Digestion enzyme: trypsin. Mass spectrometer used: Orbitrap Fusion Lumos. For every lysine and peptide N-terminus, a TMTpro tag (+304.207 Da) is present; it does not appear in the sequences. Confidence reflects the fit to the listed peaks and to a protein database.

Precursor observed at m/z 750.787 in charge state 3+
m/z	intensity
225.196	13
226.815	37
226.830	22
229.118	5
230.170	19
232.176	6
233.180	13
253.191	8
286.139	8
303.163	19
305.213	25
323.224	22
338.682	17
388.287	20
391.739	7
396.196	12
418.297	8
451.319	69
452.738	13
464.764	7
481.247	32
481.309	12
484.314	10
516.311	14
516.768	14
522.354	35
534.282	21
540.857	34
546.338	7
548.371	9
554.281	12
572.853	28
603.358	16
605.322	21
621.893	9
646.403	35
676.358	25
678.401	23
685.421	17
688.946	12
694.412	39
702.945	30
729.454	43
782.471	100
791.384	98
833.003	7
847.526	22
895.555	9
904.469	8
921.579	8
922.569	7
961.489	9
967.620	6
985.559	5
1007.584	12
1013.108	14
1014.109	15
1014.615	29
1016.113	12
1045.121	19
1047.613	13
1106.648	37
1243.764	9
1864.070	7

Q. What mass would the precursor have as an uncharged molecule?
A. 2249.339 Da, from (m/z − 1.00728) × 3.

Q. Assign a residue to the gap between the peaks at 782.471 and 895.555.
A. The peaks are 113.084 apart, matching leucine or isoleucine (L/I) with residue mass 113.084.

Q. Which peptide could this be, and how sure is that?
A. M[+15.9949]FKLPNLPYAK (confidence 0.99)

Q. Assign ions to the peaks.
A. 782.471 (y4), 451.319 (y1), 729.454 (p-CH4SO(3+)), 1106.648 (y7), 522.354 (y2), 572.853 (b4(2+)), 305.213 (cleaved tag), 678.401 (b6(2+)), 685.421 (y3), 516.311 (b3(2+)), 895.555 (y5), 391.739 (y4(2+)), 967.620 (b3-CH4SO)
Likely interfering peptide: NDAADLGAAGGMGGMGGMGGM[+15.9949]M [z=3] - 534.282 (b2), 605.322 (b3), 676.358 (b4), 791.384 (b5), 904.469 (b6), 961.489 (b7)